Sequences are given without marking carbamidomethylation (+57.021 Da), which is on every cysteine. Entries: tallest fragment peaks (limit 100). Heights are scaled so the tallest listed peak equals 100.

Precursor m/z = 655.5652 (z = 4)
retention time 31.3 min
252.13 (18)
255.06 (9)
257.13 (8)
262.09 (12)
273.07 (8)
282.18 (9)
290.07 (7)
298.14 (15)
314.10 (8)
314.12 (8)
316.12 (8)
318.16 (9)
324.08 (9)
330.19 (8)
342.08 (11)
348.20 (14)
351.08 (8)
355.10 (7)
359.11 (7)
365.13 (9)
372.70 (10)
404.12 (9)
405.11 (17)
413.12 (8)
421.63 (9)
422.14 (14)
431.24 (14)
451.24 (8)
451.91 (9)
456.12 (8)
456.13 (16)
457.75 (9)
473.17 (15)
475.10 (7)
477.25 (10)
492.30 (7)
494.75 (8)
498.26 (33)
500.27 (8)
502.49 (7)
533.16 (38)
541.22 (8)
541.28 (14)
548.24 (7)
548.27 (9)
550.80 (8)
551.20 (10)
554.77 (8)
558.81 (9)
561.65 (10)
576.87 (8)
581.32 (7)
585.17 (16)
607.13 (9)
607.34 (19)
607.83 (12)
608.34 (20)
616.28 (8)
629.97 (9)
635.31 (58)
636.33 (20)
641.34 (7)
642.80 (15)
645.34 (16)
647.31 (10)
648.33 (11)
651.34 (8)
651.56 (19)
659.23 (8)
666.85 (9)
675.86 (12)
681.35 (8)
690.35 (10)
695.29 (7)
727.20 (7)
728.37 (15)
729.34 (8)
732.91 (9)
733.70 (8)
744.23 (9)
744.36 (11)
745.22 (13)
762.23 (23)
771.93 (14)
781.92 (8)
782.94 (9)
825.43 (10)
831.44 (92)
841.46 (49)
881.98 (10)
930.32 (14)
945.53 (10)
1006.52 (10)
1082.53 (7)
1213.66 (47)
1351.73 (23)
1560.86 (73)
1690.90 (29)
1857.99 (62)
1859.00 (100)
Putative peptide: CEDQNDPAEPLHPTALPVHHWR
Certainty: 90%
Modified residues: only the fixed ones
Chemical formula: C114H167N35O35S
Bond coverage: 11 of 21
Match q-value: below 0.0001
Source protein: GT1 family glyscosyl transferase (CCNA_01055, A0A0H3C5D1)
Taxon: Caulobacter vibrioides
Measured neutral mass: 2618.232 Da
Explained peaks: 262.09 [a2+], 282.18 [internal ALP], 298.14 [internal PAE], 318.16 [y4++], 348.20 [internal PLH], 405.11 [b3+], 473.17 [internal DQND], 477.25 [internal EPLH], 498.26 [y3+], 533.16 [b4+], 558.81 [y9++], 607.34 [y10++], 635.31 [y4+], 666.85 [y11-H2O++], 675.86 [y11++], 744.23 [b6-H2O+], 745.22 [b6-NH3+], 762.23 [b6+], 771.93 [y13-H2O++], 831.44 [y6+], 930.32 [b8+], 1213.66 [y10+], 1560.86 [y13+], 1857.99 [y16+], 1859.00 [y16+ iso1]

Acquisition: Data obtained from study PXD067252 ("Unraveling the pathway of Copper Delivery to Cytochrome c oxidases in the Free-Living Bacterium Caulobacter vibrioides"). Species sampled: Caulobacter vibrioides NA1000. Experimental condition: strain: NA1000; material: whole cells. Digestion protease: trypsin. Source instrument: timsTOF Pro.